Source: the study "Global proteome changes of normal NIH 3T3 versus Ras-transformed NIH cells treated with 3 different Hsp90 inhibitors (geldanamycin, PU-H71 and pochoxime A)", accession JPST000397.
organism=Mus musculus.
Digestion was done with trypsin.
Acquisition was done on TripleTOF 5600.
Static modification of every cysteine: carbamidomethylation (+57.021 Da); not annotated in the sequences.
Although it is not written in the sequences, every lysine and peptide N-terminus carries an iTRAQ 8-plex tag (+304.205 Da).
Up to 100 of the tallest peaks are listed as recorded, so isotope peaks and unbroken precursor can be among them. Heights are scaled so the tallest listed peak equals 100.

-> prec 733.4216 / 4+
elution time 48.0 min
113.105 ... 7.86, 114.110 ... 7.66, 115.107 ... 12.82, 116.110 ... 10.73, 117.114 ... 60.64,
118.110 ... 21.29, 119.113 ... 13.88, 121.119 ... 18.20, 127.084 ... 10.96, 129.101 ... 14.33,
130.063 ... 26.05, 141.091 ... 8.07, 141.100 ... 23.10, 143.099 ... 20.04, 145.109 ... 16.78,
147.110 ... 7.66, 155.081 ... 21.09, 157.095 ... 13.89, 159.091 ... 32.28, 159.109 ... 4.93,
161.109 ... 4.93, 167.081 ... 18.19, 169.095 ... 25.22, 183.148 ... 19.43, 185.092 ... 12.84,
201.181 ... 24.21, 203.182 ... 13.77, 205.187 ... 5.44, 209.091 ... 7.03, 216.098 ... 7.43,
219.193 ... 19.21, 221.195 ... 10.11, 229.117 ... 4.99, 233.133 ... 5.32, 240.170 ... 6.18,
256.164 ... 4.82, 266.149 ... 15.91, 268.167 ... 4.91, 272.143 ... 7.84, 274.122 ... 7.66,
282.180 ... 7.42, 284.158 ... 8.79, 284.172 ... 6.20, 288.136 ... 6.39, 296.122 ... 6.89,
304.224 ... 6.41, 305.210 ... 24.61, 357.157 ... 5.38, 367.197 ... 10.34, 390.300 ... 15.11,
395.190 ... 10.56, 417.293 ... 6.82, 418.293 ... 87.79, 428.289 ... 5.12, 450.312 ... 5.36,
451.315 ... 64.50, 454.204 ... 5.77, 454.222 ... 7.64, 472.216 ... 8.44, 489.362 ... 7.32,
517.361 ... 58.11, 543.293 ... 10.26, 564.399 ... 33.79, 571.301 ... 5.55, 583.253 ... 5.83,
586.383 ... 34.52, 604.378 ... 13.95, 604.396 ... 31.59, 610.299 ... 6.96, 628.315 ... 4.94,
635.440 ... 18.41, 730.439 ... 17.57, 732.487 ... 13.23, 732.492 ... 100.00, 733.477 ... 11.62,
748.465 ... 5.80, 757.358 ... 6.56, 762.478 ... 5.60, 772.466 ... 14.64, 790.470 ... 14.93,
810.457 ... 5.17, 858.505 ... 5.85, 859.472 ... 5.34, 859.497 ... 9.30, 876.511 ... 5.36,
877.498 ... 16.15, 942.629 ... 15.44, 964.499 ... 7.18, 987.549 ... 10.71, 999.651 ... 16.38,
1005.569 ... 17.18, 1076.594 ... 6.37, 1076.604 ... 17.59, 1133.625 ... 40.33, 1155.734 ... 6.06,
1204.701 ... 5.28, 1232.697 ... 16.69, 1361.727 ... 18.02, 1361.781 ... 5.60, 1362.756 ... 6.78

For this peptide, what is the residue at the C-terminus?
Residue: lysine (K).

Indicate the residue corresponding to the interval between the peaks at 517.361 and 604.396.
Gap 87.035: serine (S), residue mass 87.032.

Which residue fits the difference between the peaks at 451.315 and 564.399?
Here the gap is 113.084, a match for leucine or isoleucine (L/I) with its residue mass of 113.084.

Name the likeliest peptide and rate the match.
1. IVSWSQAGVEPSVMGVGPIPAIK, 0.99

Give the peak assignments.
451.315 y_1; 564.399 y_2; 635.440 y_3; 942.629 y_6; 999.651 y_7; 1155.734 y_9; 418.293 b_1; 517.361 b_2; 604.396 b_3; 790.470 b_4; 877.498 b_5; 1005.569 b_6; 1076.604 b_7; 1133.625 b_8; 1232.697 b_9; 1361.727 b_10; 586.383 b_3-H2O; 772.466 b_4-H2O; 859.497 b_5-H2O; 987.549 b_6-H2O; 390.300 a_1; 489.362 a_2; 762.478 a_4; 1204.701 a_9; 129.101 internal GV-CO; 141.100 internal PA-CO; 155.081 internal GP; 157.095 internal GV; 167.081 internal PS-H2O; 169.095 internal PA; 185.092 internal PS; 216.098 internal SQ; 229.117 internal VE; 266.149 internal PSV-H2O; 268.167 internal GPI; 282.180 internal IPA; 284.158 internal PSV; 288.136 internal VMG; 159.091 imm(W); 305.210 cleaved tag; 113.105 reporter; 114.110 reporter; 115.107 reporter; 116.110 reporter; 117.114 reporter; 118.110 reporter; 119.113 reporter; 121.119 reporter

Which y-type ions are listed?
y1, y2, y3, y6, y7 and y9.

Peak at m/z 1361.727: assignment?
The peak at m/z 1361.727 comes from b_10, that is, the first 10 residues (IVSWSQAGVE), charge 1+.

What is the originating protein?
Acetyl-CoA acetyltransferase, cytosolic (Acat2, Q8CAY6), residues 280 to 302 (other genes whose proteins hold it: 1).